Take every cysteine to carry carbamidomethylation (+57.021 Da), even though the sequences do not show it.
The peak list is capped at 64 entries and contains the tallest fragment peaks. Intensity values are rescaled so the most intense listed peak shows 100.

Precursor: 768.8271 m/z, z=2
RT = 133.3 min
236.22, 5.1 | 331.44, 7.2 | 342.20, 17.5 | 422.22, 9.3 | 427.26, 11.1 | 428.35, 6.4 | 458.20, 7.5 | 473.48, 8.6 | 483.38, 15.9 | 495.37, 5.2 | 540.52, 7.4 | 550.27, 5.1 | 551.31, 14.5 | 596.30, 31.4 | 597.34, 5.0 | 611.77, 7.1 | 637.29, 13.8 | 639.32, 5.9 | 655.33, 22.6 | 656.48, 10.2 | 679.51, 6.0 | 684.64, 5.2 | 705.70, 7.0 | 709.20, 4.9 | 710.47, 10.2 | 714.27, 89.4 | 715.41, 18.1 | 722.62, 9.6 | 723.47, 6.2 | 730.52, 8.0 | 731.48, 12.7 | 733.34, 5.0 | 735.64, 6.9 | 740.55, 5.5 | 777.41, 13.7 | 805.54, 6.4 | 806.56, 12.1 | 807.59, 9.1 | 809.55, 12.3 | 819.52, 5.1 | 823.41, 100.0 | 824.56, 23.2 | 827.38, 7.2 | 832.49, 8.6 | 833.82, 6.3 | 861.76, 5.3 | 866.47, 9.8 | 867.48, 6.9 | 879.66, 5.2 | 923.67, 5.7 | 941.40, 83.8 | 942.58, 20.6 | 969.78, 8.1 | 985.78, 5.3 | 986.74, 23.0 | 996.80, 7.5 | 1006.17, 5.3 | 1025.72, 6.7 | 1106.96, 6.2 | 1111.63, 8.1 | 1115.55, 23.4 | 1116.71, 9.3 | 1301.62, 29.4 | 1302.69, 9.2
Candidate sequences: {"DFYGINIYEWCG": "very high"}
Molecular formula: C72H93N15O21S; Calculated mass: 1535.6391 Da; Precursor mass error: +0.3 ppm; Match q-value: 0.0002; Protein match: 1,3-beta-glucanosyltransferase gas1 (gas1, Q9P378); Protein's organism: Schizosaccharomyces pombe; Precursor neutral mass: 1535.640 Da; Residues whose order the peaks leave open: D1-Y3, C11-G12
Explained peaks:
236.22, 5.1 = y2+ | 331.44, 7.2 = ? | 342.20, 17.5 = ? | 422.22, 9.3 = y3+ | 427.26, 11.1 = ? | 428.35, 6.4 = ? | 458.20, 7.5 = ? | 473.48, 8.6 = ? | 483.38, 15.9 = b4+ | 495.37, 5.2 = ? | 540.52, 7.4 = ? | 550.27, 5.1 = ? | 551.31, 14.5 = y4+ | 596.30, 31.4 = b5+ | 597.34, 5.0 = b5+ isotope | 611.77, 7.1 = ? | 637.29, 13.8 = ? | 639.32, 5.9 = ? | 655.33, 22.6 = ? | 656.48, 10.2 = ? | 679.51, 6.0 = ? | 684.64, 5.2 = ? | 705.70, 7.0 = ? | 709.20, 4.9 = ? | 710.47, 10.2 = b6+ | 714.27, 89.4 = y5+ | 715.41, 18.1 = y5+ isotope | 722.62, 9.6 = ? | 723.47, 6.2 = ? | 730.52, 8.0 = ? | 731.48, 12.7 = ? | 733.34, 5.0 = ? | 735.64, 6.9 = ? | 740.55, 5.5 = ? | 777.41, 13.7 = ? | 805.54, 6.4 = b7-H2O+ | 806.56, 12.1 = ? | 807.59, 9.1 = ? | 809.55, 12.3 = ? | 819.52, 5.1 = ? | 823.41, 100.0 = b7+ | 824.56, 23.2 = b7+ isotope | 827.38, 7.2 = y6+ | 832.49, 8.6 = ? | 833.82, 6.3 = ? | 861.76, 5.3 = ? | 866.47, 9.8 = ? | 867.48, 6.9 = ? | 879.66, 5.2 = ? | 923.67, 5.7 = ? | 941.40, 83.8 = y7+ | 942.58, 20.6 = y7+ isotope | 969.78, 8.1 = ? | 985.78, 5.3 = ? | 986.74, 23.0 = ? | 996.80, 7.5 = ? | 1006.17, 5.3 = ? | 1025.72, 6.7 = ? | 1106.96, 6.2 = ? | 1111.63, 8.1 = y9+ | 1115.55, 23.4 = b9+ | 1116.71, 9.3 = b9+ isotope | 1301.62, 29.4 = b10+ | 1302.69, 9.2 = b10+ isotope

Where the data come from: Source organism: Schizosaccharomyces pombe OY26. Proteins were cut into peptides with Asp-N. The fragmentation method was CID, and the measurements were made on LTQ Orbitrap Elite. Fragment tolerance: 0.5 m/z.